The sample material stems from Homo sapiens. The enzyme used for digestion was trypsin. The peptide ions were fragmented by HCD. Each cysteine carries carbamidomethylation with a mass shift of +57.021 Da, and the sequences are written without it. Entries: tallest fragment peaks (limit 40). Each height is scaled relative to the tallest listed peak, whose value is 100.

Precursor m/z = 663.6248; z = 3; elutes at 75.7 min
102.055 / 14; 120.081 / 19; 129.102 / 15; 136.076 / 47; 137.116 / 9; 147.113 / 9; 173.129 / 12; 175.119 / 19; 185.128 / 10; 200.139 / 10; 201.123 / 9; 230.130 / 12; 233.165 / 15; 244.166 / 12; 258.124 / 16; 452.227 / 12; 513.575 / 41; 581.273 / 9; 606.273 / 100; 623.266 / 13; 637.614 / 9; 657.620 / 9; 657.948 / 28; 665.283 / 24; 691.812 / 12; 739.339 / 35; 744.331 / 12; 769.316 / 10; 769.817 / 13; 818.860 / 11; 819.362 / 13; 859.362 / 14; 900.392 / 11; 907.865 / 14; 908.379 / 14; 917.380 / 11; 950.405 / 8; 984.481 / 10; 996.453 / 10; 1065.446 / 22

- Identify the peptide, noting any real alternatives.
  GDYDRFYGRDYEYNR (0.99)

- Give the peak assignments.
  102.055	imm E
120.081	imm F
136.076	imm Y
175.119	y1
452.227	y3
581.273	y4
606.273	y13^3
623.266	b10^2
657.620	prec-18^3
657.948	prec-17^3
691.812	y10^2
744.331	y5
769.316	b12^2
769.817	b12^2+i
818.860	y12-17^2
819.362	y12-17^2+i
859.362	y6
900.392	y13-17^2
907.865	b14^2
917.380	b7